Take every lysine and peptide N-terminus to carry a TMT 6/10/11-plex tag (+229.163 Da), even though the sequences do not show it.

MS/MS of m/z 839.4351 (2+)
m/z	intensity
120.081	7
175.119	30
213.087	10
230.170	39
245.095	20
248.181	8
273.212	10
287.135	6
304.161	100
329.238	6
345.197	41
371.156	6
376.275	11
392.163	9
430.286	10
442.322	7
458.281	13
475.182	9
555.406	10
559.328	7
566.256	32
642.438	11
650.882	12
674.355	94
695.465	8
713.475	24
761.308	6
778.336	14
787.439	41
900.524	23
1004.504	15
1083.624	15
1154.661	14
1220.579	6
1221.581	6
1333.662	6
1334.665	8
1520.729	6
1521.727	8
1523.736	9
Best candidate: DITDIIPDFDER (0.90)
Mods: only the fixed ones
Formula: C71[13C]4H117N16[15N]O26
Monoisotopic mass: 1676.8460 Da
Precursor mass error: +5.7 ppm
Intensity explained: 73%
Backbone bonds with an ion: 9 of 11
Neutral mass: 1676.856 Da
Interpreted peaks: 120.081 is imm(F); 175.119 is y1; 213.087 is int(PD); 230.170 is intact tag; 287.135 is y2-NH3; 304.161 is y2; 345.197 is b1; 430.286 is a2; 458.281 is b2; 475.182 is int(PDFD); 559.328 is b3; 566.256 is y4; 674.355 is b4; 761.308 is y6-NH3; 778.336 is y6; 787.439 is b5; 900.524 is b6; 1004.504 is y8; 1220.579 is y10; 1221.581 is y10 iso1; 1333.662 is y11; 1334.665 is y11 iso1

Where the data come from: Sampled organism(s): Drosophila melanogaster. Recorded for this sample: run type: fraction series; strain: w1118; material: thorax (skeletal muscle), male; mixed conditions: age 1 week and 8 weeks; fraction: 12. Peptides were generated by digestion with trypsin. Spectra were recorded on Orbitrap Fusion using HCD fragmentation.